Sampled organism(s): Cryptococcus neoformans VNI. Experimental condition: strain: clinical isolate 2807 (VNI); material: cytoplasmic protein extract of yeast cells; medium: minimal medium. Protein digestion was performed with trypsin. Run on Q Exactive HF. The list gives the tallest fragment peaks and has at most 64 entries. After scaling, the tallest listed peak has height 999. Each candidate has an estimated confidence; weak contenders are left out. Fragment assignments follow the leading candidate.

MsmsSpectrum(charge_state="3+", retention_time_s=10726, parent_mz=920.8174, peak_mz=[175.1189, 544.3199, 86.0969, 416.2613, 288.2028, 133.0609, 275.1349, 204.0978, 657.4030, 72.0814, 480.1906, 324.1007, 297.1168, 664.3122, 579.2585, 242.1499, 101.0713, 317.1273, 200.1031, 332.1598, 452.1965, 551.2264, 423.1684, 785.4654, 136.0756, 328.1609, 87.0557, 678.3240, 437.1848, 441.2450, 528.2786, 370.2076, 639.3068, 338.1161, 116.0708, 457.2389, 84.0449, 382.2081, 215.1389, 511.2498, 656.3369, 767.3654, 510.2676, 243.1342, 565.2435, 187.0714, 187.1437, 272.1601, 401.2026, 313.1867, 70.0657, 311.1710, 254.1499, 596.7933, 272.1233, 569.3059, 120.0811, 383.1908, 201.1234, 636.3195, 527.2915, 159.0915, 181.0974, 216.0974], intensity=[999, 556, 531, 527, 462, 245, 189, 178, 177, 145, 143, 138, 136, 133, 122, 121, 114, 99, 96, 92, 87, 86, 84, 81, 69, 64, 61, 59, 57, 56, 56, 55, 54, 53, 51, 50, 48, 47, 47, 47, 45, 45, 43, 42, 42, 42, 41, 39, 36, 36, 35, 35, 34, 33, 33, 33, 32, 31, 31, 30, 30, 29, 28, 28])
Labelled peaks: 70.0657 imm P, 72.0814 imm V, 84.0449 imm E-H2O, 86.0969 imm L/I, 101.0713 a_1, 136.0756 imm Y, 175.1189 y_1, 200.1031 b_2, 242.1499 int. AAV, 254.1499 int. IGT-H2O, 272.1601 int. IGT, 332.1598 int. APY, 370.2076 b_4, 401.2026 int. IGTE, 457.2389 b_5
Proposed peptide: QAAVSLVQDYIGTEPTSTKAPYKHR
Estimated confidence: 60%